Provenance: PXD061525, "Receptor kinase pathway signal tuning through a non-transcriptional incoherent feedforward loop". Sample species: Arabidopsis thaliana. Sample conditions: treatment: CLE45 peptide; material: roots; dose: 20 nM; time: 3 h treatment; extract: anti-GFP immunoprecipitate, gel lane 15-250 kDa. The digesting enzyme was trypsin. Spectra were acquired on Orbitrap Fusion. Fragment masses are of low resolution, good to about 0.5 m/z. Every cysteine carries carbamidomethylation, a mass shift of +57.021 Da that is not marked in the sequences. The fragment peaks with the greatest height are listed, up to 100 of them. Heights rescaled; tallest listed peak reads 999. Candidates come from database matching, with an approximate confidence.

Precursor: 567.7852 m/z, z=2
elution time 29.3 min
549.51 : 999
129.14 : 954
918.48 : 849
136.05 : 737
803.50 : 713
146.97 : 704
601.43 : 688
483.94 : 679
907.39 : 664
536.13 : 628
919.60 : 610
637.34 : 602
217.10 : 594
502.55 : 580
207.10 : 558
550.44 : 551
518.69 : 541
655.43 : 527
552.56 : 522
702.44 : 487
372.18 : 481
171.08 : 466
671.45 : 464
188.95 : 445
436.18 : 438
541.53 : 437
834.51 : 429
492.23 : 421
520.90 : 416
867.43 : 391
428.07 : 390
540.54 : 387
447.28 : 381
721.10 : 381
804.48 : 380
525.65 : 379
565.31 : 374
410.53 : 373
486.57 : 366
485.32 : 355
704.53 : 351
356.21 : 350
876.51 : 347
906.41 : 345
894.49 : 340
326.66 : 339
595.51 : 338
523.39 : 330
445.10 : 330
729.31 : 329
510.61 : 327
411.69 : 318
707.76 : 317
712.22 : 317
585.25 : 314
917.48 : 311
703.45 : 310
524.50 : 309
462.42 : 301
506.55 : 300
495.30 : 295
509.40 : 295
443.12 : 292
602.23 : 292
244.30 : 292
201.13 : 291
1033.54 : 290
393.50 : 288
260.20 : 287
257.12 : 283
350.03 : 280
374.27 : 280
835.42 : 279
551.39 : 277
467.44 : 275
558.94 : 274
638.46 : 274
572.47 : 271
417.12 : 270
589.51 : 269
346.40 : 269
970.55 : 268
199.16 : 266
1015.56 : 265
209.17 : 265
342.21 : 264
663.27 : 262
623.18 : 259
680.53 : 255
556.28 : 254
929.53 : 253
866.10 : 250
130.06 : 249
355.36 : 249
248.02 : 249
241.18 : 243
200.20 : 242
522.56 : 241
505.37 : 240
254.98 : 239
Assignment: TDDTTVQNLK
Chance of being right: 99%
Alternatives: none in contention
Modified residues: none | Molecular formula: C46H79N13O20 | Calculated monoisotopic mass: 1133.5564 Da | Error: -0.5 ppm | Explained intensity: 20% | Backbone bonds with an ion: 7 of 9 | Measured neutral mass: 1133.556 Da
Assigned peaks: 260.20 -> y2 | 374.27 -> y3 | 601.43 -> y5 | 702.44 -> y6 | 803.50 -> y7 | 918.48 -> y8 | 1033.54 -> y9 | 217.10 -> b2 | 129.14 -> y1-18 | 356.21 -> y3-18 | 1015.56 -> y9-18 | 199.16 -> b2-18 | 970.55 -> b9-18 | 558.94 -> precursor-18^2 | 602.23 -> y5 iso1 | 804.48 -> y7 iso1 | 919.60 -> y8 iso1